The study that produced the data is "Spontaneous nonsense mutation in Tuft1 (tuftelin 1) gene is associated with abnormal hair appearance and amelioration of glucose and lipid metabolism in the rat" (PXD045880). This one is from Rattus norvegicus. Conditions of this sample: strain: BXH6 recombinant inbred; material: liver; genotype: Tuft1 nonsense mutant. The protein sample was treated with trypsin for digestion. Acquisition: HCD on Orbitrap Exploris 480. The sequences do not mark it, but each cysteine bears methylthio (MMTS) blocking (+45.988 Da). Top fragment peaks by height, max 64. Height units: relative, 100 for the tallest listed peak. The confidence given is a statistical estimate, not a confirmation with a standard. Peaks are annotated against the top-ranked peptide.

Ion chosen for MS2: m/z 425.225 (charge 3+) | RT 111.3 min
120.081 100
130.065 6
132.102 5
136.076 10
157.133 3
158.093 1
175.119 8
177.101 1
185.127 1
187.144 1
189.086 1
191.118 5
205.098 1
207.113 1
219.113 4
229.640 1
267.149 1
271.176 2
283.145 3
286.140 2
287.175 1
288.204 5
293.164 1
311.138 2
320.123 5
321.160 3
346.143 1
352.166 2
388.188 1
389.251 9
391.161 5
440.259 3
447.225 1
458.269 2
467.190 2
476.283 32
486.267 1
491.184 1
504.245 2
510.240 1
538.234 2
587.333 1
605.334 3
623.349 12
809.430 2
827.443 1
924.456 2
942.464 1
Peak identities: 175.12 -> y1, 288.20 -> y2, 389.25 -> y3, 476.28 -> y4, 623.35 -> y5, 827.44 -> y7, 942.46 -> y8, 219.11 -> b2, 447.23 -> b4, 504.25 -> b5, 158.09 -> y1-NH3, 271.18 -> y2-NH3, 458.27 -> y4-H2O, 229.64 -> y4-H2O++, 605.33 -> y5-H2O, 809.43 -> y7-H2O, 924.46 -> y8-H2O, 191.12 -> a2, 157.13 -> int. AL-CO, 177.10 -> int. GF-CO, 185.13 -> int. AL, 189.09 -> int. ST, 205.10 -> int. GF, 286.14 -> int. LDG, 320.12 -> int. DGF, 352.17 -> int. GFF, 467.19 -> int. DGFF, 120.08 -> Imm-F
Proposed sequence: FALDGFFSTIR
Estimated confidence: 0.99
Mods: none | Molecular formula: C61H88N14O16 | Bond coverage: 9 of 10 | Precursor neutral mass: 1272.653 Da | Order taken from the database: F1-A2